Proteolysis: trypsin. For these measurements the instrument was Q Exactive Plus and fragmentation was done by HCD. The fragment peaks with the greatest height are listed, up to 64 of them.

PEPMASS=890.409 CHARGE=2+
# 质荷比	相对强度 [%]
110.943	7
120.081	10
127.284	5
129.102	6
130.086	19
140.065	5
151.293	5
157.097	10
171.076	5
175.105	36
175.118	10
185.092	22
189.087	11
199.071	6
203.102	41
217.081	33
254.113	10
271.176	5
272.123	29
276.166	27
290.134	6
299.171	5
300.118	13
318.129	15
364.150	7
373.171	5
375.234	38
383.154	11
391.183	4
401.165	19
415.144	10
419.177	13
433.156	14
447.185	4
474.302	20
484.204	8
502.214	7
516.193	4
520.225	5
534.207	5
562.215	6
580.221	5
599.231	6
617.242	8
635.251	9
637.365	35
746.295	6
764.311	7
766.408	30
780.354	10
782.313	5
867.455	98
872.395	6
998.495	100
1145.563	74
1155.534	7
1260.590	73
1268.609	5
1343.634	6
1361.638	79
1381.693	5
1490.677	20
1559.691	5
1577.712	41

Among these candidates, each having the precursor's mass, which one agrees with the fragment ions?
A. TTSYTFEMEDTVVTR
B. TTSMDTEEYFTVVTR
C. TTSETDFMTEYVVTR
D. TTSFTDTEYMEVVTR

Chosen: C (TTSETDFMTEYVVTR).

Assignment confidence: 0.99
Fragment assignments: 175.118 (y1 +R); 276.166 (y2 +T); 375.234 (y3 +V); 474.302 (y4 +V); 637.365 (y5 +Y); 766.408 (y6 +E); 867.455 (y7 +T); 998.495 (y8 +M); 1145.563 (y9 +F); 1260.590 (y10 +D); 1361.638 (y11 +T); 1490.677 (y12 +E); 1577.712 (y13 +S); 203.102 (b2 +TT); 290.134 (b3 +S); 419.177 (b4 +E); 520.225 (b5 +T); 635.251 (b6 +D); 782.313 (b7 +F); 1343.634 (y11-H2O); 1559.691 (y13-H2O); 780.354 (y13-H2O++); 185.092 (b2-H2O); 272.123 (b3-H2O); 401.165 (b4-H2O); 502.214 (b5-H2O); 617.242 (b6-H2O); 764.311 (b7-H2O); 175.105 (a2); 391.183 (a4); 171.076 (internal TS-H2O); 189.087 (internal TS); 199.071 (internal SE-H2O); 217.081 (internal SE); 300.118 (internal TSE-H2O); 318.129 (internal TSE); 364.150 (internal TDF); 433.156 (internal SETD); 120.081 (immonium F)